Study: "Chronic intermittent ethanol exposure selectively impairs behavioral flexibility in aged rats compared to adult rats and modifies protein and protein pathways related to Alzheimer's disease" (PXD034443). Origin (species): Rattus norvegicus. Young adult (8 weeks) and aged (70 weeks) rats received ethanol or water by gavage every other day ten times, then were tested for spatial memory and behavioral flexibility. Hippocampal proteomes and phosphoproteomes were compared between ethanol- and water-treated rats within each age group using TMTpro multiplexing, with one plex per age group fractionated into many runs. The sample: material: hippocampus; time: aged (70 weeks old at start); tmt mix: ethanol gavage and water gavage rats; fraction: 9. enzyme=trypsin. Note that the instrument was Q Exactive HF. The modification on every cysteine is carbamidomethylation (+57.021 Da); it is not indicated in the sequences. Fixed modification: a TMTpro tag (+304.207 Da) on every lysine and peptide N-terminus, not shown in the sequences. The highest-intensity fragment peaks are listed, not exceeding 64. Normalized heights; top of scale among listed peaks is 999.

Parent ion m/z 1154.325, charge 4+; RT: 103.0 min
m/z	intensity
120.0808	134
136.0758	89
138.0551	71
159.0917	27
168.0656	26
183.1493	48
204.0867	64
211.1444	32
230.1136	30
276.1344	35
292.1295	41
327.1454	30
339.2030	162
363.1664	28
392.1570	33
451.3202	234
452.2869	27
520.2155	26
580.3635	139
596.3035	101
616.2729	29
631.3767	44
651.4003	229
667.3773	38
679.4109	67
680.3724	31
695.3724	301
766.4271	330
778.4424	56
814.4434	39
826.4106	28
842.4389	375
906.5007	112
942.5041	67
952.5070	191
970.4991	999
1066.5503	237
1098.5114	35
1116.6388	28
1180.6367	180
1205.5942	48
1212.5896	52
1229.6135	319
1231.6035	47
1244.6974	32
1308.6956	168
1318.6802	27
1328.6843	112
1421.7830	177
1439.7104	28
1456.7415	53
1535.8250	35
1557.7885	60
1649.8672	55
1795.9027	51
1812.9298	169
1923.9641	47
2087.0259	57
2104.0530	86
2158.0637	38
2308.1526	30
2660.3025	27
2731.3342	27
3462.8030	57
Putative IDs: {"GSM(+15.99)VFQPLQINNYQYAILGSDYSFTQVYNWDAEK": "99%"}
Molecular formula: C199[13C]14H311N45[15N]4O63S | Intensity explained: 91% | Backbone bonds with an ion: 21 of 33 | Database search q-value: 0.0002 | Protein: Leucine-rich glioma-inactivated protein 1 (Lgi1, Q8K4Y5) | Position in protein: 475-508 | Organism: Rattus norvegicus | Precursor neutral mass: 4613.271 Da
Annotated peaks:
b6	970.4991
b5	842.4389
y4	766.4271
y7	1229.6135
b4	695.3724
y6	1066.5503
y1	451.3202
y3	651.4003
y5	952.5070
b8	1180.6367
b10	1421.7830
b13	1812.9298
b9	1308.6956
int. QPL	339.2030
y2	580.3635
imm. F	120.0808
y8	1328.6843
b6-CH4SO	906.5007
b3	596.3035
imm. Y	136.0758
b15	2104.0530
a6	942.5041
y10	1557.7885
b15-NH3	2087.0259
b5-CH4SO	778.4424
b12	1649.8672
y9	1456.7415
y7-NH3	1212.5896
b13-NH3	1795.9027
int. PL-CO	183.1493
b14-NH3	1923.9641
b4-CH4SO	631.3767
int. YQ	292.1295
a5	814.4434
a4	667.3773
b16-NH3	2158.0637
int. FQ	276.1344
y16-H2O^2	1098.5114
b11	1535.8250
int. NNY	392.1570
int. PL	211.1444
b9-CH4SO	1244.6974
int. PLQINN	680.3724
int. TQ	230.1136
int. QYA	363.1664
b8-CH4SO	1116.6388
y9-NH3	1439.7104
imm. W	159.0917
int. PLQI	452.2869
int. NNYQ	520.2155